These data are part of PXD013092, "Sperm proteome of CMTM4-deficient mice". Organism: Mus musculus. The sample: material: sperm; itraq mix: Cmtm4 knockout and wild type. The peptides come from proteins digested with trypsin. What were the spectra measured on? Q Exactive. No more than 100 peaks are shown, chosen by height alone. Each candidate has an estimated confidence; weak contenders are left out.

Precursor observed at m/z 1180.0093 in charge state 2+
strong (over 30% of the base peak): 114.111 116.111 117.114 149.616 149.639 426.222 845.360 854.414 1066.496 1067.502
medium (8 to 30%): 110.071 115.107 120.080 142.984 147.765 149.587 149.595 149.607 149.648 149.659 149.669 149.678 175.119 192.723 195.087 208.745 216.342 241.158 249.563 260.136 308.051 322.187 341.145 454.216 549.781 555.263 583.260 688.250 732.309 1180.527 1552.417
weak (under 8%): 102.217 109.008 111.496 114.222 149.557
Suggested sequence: [iTRAQ4plex]-N[Deamidated]GHEFDFWDPDQFQEFR, probability 98%
Formula: C106[13C]3H139N26[15N]O33
Monoisotopic mass: 2358.0100 Da
Cleavages seen: 8 of 16
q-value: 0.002
From protein: RIB43A-like with coiled-coils protein 1 (Ribc1, Q9D0B8)
Matched peaks:
- Imm-H, 110.071
- tag reporter, 114.111
- tag reporter, 115.107
- tag reporter, 116.111
- tag reporter, 117.114
- Imm-F, 120.080
- y1, 175.119
- int GH, 195.087
- b1, 260.136
- y2, 322.187
- int PDQ, 341.145
- a3, 426.222
- b3, 454.216
- a4, 555.263
- b4, 583.260
- b6, 845.360
- y6, 854.414
- y8, 1066.496
- y8 13C, 1067.502